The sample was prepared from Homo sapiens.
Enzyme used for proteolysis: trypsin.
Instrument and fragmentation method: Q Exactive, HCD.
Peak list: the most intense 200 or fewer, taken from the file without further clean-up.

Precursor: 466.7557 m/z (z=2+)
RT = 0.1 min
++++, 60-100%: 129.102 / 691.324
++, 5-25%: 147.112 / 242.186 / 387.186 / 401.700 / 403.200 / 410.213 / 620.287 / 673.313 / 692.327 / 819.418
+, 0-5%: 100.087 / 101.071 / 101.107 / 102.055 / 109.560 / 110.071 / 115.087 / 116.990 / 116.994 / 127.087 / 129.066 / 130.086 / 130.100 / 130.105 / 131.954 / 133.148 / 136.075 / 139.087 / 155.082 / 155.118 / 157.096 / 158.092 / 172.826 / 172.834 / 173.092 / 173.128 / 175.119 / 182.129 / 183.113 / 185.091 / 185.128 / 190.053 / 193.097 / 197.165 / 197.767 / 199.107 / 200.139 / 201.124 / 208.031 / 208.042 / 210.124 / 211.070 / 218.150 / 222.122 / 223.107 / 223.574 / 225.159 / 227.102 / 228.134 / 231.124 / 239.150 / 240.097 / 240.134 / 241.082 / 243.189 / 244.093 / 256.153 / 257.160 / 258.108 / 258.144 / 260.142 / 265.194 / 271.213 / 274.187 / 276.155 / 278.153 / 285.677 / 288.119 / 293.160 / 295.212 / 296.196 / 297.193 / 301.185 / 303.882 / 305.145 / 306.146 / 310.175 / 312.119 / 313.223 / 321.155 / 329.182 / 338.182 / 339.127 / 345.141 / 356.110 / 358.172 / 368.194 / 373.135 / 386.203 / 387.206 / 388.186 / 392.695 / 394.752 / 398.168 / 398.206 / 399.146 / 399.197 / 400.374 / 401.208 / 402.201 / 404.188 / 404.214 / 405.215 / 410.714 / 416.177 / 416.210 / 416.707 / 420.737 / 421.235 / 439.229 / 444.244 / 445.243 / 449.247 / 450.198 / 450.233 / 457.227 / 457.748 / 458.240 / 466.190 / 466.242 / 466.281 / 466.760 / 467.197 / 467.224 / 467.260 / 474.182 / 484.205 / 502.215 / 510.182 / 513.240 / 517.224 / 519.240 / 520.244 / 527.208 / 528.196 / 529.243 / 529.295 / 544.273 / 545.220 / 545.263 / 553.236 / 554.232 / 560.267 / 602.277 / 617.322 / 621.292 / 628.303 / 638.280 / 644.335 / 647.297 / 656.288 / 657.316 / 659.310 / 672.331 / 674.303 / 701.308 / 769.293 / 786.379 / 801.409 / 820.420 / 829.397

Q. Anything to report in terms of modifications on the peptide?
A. No modifications to list.

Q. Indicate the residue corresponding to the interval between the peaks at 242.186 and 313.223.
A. Taking the difference yields 71.037, in agreement with alanine (A), residue mass 71.037.

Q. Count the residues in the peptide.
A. Residue count: 8.

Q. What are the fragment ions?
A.
Imm-Q: 101.071
Imm-K: 101.107
Imm-E: 102.055
y1-H2O: 129.102
y1-NH3: 130.086
y1-H2O isotope: 130.105
y1: 147.112
internal AT-H2O: 155.082
internal AT: 173.092
internal KA: 200.139
b2-NH3: 225.159
internal QE-H2O: 240.097
b2: 242.186
b2 isotope: 243.189
internal DQ: 244.093
internal QE: 258.108
y2-H2O: 258.144
y2: 276.155
internal ATD: 288.119
b3-H2O: 295.212
b3-NH3: 296.196
internal KAT: 301.185
b3: 313.223
b6(2+): 329.182
internal TDQ: 345.141
internal DQE: 373.135
y3-H2O: 386.203
y3-NH3: 387.186
y3-H2O isotope: 387.206
y3-NH3 isotope: 388.186
y7-H2O(2+): 401.208
y7-NH3(2+): 401.700
y7-NH3(2+) isotope: 402.201
y3: 404.214
y3 isotope: 405.215
y7(2+): 410.213
y7(2+) isotope: 410.714
internal ATDQ: 416.177
internal KATD: 416.210
prec-H2O(2+): 457.748
prec-NH3(2+): 458.240
internal TDQE: 474.182
y4-NH3: 502.215
y4: 519.240
y4 isotope: 520.244
b5: 529.295
y5-H2O: 602.277
y5: 620.287
y5 isotope: 621.292
y6-H2O: 673.313
y6-NH3: 674.303
y6: 691.324
y6 isotope: 692.327
y7-H2O: 801.409
y7: 819.418
y7 isotope: 820.420

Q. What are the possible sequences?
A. LKATDQEK [99%]

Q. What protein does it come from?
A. Kinesin-1 heavy chain (KIF5B, P33176), residues 754 to 761.

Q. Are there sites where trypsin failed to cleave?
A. The number of missed sites is 1: after K2.

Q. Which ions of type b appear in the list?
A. b2, b3, b5 and b6.